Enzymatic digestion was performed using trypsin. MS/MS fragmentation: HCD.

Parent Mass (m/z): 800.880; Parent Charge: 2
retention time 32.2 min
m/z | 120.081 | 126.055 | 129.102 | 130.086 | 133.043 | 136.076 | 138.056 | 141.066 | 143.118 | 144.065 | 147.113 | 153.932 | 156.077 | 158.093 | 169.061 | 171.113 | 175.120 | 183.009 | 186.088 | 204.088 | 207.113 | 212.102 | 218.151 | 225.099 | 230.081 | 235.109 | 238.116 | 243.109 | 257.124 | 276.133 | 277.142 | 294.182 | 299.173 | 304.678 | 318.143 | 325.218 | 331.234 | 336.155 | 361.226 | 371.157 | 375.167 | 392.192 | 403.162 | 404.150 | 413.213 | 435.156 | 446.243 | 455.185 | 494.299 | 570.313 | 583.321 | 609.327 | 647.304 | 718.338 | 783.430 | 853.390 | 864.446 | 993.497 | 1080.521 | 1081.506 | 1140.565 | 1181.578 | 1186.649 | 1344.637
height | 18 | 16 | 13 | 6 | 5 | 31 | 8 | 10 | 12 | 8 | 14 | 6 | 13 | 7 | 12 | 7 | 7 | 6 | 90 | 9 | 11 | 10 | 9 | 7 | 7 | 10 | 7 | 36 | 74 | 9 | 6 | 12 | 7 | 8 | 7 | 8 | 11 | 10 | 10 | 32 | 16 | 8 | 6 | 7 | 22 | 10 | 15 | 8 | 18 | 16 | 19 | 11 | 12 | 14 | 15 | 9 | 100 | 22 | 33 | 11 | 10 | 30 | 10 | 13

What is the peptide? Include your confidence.
ANAYTSEPSADYLAK, almost certain

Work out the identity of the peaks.
* 129.102 = y1-H2O+
* 130.086 = y1-NH3+
* 136.076 = Imm-Y
* 147.113 = y1+
* 158.093 = a2+
* 169.061 = b2-NH3+
* 186.088 = b2+
* 207.113 = internal AY-CO
* 218.151 = y2+
* 235.109 = internal AY
* 257.124 = b3+
* 318.143 = internal AYT-H2O
* 331.234 = y3+
* 336.155 = internal AYT
* 371.157 = internal PSAD
* 403.162 = b4-NH3+
* 494.299 = y4+
* 609.327 = y5+
* 647.304 = internal PSADYL
* 864.446 = y8+
* 993.497 = y9+
* 1080.521 = y10+
* 1181.578 = y11+
* 1344.637 = y12+

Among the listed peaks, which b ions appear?
b2 and b3.